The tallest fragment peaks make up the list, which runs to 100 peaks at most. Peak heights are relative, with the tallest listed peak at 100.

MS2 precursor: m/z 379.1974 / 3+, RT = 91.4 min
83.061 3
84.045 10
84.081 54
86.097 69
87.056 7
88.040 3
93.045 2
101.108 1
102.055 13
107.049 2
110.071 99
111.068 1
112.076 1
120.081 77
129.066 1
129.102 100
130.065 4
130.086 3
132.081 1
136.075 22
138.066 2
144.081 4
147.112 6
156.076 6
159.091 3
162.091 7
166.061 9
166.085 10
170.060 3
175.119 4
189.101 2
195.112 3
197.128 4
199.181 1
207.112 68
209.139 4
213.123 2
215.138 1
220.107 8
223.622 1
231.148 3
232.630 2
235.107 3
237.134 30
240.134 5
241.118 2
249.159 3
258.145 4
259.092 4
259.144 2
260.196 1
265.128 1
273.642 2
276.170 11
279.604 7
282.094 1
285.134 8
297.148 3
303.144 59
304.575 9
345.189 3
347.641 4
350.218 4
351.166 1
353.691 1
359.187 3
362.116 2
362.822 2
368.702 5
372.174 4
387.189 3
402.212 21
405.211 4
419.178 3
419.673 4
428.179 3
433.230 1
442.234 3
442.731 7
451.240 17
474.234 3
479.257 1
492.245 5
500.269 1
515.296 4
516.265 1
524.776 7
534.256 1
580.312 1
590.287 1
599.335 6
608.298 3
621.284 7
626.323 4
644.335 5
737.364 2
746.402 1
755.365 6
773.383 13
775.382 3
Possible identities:
- SFKEEIVHF [99%]
Formula: C54H78N12O15; Bonds covered: 8 of 8; Species: Homo sapiens; Neutral mass: 1134.570 Da
Annotated peaks:
y1	166.085
y2	303.144
y3	402.212
y4	515.296
y5	644.335
y6	773.383
y6(2+)	387.189
y7(2+)	451.240
y8(2+)	524.776
b2	235.107
b4	492.245
b5	621.284
y2-H2O	285.134
y5-H2O	626.323
y6-H2O	755.365
y7-H2O(2+)	442.234
y7-NH3(2+)	442.731
y8-NH3(2+)	516.265
b3-H2O	345.189
b4-H2O	474.234
a2	207.112
VH-CO internal	209.139
VH internal	237.134
KE-H2O internal	240.134
KE internal	258.145
EE internal	259.092
FK internal	276.170
IVH internal	350.218
EEI internal	372.174
FKE internal	405.211
EIVH internal	479.257
KEEI internal	500.269
FKEE internal	534.256
imm E-H2O	84.045
imm K-NH3	84.081
imm L/I	86.097
imm K	101.108
imm E	102.055
imm H	110.071
imm F	120.081

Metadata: The sample was taken from Homo sapiens. Sample details: strain: K562; treatment: none (nuclear proteome); extract: nuclear extract, FASP digest; method: label-free, SAX fractionation; fraction: SAX pH 6. Fragmentation was carried out by HCD.